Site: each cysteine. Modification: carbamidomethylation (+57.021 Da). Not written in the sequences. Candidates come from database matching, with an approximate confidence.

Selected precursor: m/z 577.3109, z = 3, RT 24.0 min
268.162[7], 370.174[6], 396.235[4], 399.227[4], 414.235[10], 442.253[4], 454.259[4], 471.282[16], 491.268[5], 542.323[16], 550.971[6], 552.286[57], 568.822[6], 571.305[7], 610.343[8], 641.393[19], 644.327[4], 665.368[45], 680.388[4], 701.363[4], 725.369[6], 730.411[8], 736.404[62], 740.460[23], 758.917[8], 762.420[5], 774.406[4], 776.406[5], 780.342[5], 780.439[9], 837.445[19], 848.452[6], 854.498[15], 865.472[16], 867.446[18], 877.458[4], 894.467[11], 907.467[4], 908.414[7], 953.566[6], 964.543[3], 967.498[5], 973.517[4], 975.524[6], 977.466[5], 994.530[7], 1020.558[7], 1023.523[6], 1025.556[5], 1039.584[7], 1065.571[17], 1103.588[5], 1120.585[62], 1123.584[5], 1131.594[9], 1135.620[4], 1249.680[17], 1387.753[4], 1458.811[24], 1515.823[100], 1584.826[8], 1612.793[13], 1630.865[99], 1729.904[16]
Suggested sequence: VDGPLKPWTAIGNPHK
Probability correct: 99%
Elemental formula: C80H124N22O21 | Calculated monoisotopic mass: 1728.9311 Da | Source protein: PhoD-like phosphatase domain-containing protein (PDIGIT_LOCUS5597, A0A9W4XTS9) | Location: 203-218 | Taxon: Periconia digitata | Measured neutral mass: 1728.911 Da
Interpreted peaks: 268.16 [int GPL]; 552.29 [y5]; 571.31 [precursor-H2O+++]; 610.34 [b6]; 665.37 [y6]; 736.40 [y7]; 837.45 [y8]; 865.47 [precursor++]; 994.53 [b9]; 1023.52 [y9]; 1065.57 [b10]; 1120.59 [y10]; 1458.81 [y13]; 1515.82 [y14]; 1630.87 [y15]
Probably mixed in: VTVNVVAPGGIK (2+, m/z 577.35): 414.24 [b4]; 542.32 [y6]; 641.39 [y7]; 740.46 [y8]; 854.50 [y9]; 953.57 [y10]

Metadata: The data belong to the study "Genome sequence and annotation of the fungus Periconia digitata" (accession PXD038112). The biological source of the sample is Periconia digitata. Recorded for this sample: strain: Y3 (CNCM I-4278); material: mycelium. Protease: trypsin. MS used: timsTOF Pro.